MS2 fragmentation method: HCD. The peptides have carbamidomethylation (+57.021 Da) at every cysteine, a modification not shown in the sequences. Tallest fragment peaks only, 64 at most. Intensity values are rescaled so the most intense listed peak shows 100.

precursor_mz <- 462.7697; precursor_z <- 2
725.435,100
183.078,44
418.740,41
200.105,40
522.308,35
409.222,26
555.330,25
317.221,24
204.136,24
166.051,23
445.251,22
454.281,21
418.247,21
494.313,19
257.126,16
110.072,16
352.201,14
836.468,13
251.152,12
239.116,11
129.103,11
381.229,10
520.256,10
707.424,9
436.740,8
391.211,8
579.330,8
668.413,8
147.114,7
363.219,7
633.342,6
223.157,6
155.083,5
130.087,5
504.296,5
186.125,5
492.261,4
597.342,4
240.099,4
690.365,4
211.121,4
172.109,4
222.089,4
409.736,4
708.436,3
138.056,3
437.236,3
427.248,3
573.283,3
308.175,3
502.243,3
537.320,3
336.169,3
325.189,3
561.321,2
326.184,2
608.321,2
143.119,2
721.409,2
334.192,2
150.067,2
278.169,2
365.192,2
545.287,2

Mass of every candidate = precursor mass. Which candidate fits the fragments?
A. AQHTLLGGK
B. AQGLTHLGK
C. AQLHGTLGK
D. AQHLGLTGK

Candidate B, AQGLTHLGK. Looking at matched b and y ions, we get 7 for A, 14 for B, 9 for C and 7 for D.

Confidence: 0.99
Ion assignments: 725.435: y7, 183.078: b2-NH3, 418.740: y8-NH3^2+, 200.105: b2, 409.222: int. GLTH, 555.330: y5, 317.221: y3, 204.136: y2, 454.281: y4, 418.247: y8-H2O^2+, 257.126: b3, 110.072: Imm-H, 352.201: b4-H2O, 836.468: y8-NH3, 251.152: int. HL, 239.116: b3-H2O, 129.103: y1-H2O, 707.424: y7-H2O, 668.413: y6, 147.114: y1, 363.219: y7^2+, 223.157: int. HL-CO, 130.087: y1-NH3, 186.125: y2-H2O, 240.099: b3-NH3, 172.109: a2, 427.248: y8^2+, 308.175: int. HLG, 537.320: y5-H2O, 608.321: b6, 721.409: b7, 278.169: y5^2+